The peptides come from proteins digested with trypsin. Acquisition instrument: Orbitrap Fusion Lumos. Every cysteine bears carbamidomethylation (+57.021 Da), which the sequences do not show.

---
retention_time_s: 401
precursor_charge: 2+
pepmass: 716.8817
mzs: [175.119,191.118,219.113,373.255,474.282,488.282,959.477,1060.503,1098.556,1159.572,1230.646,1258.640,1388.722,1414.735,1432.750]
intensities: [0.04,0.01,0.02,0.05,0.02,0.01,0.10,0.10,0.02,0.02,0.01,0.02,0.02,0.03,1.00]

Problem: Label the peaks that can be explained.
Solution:
mz,ion
175.12,y1 +R
373.26,y3 +VV
488.28,y4 +D
959.48,y9
219.11,b2 +AF
474.28,b4 +VR
1060.50,b10
1159.57,b11 +V
1258.64,b12 +V
1098.56,y10-NH3
191.12,a2
1230.65,a12
1432.75,precursor

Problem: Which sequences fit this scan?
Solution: AFVRPSGTEDVVR, probability 0.99

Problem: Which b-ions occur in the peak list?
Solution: b2, b4, b10, b11 and b12.